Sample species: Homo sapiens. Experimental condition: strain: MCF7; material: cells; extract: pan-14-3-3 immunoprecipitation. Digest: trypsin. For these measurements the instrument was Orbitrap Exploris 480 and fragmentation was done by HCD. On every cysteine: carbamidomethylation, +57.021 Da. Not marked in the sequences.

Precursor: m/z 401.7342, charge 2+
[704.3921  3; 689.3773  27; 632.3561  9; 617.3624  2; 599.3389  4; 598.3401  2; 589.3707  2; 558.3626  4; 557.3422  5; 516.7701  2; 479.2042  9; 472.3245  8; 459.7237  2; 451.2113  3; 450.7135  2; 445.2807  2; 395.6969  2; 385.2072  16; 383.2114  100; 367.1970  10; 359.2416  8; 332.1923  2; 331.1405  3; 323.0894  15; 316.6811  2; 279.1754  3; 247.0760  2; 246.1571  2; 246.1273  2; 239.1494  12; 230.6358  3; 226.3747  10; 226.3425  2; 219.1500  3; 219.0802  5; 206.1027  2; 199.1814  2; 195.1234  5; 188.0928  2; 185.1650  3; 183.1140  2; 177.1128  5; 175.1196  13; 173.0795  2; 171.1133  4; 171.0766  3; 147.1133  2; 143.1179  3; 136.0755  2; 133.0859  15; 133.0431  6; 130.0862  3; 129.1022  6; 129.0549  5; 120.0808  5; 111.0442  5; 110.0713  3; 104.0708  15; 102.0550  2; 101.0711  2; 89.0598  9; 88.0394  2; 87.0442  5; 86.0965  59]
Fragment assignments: {"175.1196": "y_1", "246.1571": "y_2", "359.2416": "y_3", "472.3245": "y_4", "632.3561": "y_5", "316.6811": "y_5++", "689.3773": "y_6", "171.1133": "b_2", "331.1405": "b_3", "143.1179": "a_2", "86.0965": "immonium L/I", "133.0431": "immonium C(cam)"}
Interpretation: LGCLLAR, secure
Backbone bonds with an ion: 6 of 6 | Measured neutral mass: 801.454 Da | Order not shown by the fragments: none